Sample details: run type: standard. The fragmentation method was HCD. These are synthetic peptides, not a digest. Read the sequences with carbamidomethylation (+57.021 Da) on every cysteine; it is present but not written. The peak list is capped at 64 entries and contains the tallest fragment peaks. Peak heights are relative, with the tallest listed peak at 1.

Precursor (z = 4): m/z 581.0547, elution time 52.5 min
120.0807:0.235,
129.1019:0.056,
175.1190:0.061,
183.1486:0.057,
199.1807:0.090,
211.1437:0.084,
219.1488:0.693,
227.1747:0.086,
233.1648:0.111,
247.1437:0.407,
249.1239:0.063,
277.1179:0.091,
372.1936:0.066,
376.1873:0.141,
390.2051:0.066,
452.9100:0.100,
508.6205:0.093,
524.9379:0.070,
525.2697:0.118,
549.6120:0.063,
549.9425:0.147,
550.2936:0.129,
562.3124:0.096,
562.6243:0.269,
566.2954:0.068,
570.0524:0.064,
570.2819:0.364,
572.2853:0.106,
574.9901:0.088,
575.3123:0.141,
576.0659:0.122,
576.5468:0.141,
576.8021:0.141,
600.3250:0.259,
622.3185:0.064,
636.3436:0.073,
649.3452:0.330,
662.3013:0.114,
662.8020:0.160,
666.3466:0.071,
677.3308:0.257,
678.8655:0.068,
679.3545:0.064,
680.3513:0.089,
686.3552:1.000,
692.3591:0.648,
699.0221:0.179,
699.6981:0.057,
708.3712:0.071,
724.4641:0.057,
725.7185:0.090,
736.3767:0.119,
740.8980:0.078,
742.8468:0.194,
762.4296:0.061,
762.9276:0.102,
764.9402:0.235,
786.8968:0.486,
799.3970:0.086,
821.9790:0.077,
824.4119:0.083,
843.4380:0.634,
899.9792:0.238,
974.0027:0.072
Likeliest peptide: FVEFILTDIHAKDMLQWSK
Estimated probability: 90%
Modified residues: none; Formula: C109H165N25O29S; Intensity explained: 54%; Precursor neutral mass: 2320.190 Da
Fragment annotation: imm F = 120.0807 | y1-H2O = 129.1019 | internal IL-CO = 199.1807 | a2 = 219.1488 | internal IL = 227.1747 | b2 = 247.1437 | internal EF-CO = 249.1239 | internal EF = 277.1179 | internal EFI-H2O = 372.1936 | b3 = 376.1873 | internal EFI = 390.2051 | y11^3 = 452.9100 | y13^3 = 524.9379 | y13^3+i = 525.2697 | y14^3 = 562.6243 | precursor-H2O^4 = 576.5468 | precursor-NH3^4 = 576.8021 | y15^3 = 600.3250 | y10^2 = 622.3185 | b5 = 636.3436 | y16^3 = 649.3452 | y11^2 = 678.8655 | y17^3 = 692.3591 | y12^2 = 736.3767 | y13^2 = 786.8968 | y14^2 = 843.4380 | y15^2 = 899.9792